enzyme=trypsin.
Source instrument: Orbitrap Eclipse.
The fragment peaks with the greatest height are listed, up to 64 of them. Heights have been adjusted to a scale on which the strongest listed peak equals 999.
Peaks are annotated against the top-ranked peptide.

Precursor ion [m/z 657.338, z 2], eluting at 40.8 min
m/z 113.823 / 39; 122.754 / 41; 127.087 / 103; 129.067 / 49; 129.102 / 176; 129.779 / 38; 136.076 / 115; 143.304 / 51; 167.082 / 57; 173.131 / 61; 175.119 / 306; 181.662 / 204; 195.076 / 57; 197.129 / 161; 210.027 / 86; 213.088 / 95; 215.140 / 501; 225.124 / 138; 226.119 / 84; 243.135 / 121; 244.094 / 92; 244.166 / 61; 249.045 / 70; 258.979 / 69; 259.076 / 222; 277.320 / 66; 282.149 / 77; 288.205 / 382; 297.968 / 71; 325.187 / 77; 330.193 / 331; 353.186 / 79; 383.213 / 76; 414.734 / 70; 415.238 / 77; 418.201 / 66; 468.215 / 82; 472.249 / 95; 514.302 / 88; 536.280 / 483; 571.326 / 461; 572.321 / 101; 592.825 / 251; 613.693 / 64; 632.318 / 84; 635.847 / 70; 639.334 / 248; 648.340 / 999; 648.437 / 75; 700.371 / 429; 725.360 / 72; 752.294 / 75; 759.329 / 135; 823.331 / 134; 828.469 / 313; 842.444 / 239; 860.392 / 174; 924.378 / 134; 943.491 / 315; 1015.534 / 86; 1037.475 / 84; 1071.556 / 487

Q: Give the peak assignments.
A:
129.067,int. GA
175.119,y1
215.140,a2
225.124,b2-H2O
243.135,b2
244.094,int. GAD
282.149,b3-H2O
288.205,y2
353.186,b4-H2O
414.734,y7++
468.215,b5-H2O
472.249,y8++
514.302,y4
536.280,y10++
571.326,y5
592.825,y11++
648.340,precursor-H2O++
700.371,y6
725.360,b7-H2O
828.469,y7
943.491,y8
1071.556,y10

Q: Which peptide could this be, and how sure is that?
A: EIGADKEGPELR (99%)

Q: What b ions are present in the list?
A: b2.

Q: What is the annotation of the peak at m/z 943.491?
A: For m/z 943.491, the assignment is y8: the last 8 residues (DKEGPELR), charge 1+.

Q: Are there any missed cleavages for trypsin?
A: 1, on the C-terminal side of K6.

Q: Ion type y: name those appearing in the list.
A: y1, y2, y4, y5, y6, y7, y8, y10 and y11.